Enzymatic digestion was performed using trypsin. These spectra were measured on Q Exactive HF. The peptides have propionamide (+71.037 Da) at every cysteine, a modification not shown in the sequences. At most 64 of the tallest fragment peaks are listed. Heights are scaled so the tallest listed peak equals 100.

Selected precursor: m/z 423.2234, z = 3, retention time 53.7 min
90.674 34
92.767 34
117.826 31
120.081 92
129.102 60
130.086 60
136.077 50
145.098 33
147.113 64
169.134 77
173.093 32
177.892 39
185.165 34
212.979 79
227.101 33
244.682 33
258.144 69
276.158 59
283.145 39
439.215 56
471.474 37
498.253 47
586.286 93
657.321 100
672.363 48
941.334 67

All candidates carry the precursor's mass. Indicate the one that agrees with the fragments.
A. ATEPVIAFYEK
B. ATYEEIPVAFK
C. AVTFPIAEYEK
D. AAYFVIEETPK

Which one? A, ATEPVIAFYEK.

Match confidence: 0.99
Peak labels:
| m/z | ion |
|---|---|
| 657.32 | y5 |
| 586.29 | y4 |
| 120.08 | imm. F |
| 258.14 | y2-H2O |
| 147.11 | y1 |
| 130.09 | y1-NH3 |
| 129.10 | y1-H2O |
| 276.16 | y2 |
| 439.22 | y3 |
| 136.08 | imm. Y |
| 498.25 | b5 |
| 145.10 | a2 |
| 227.10 | int(EP) |
| 173.09 | b2 |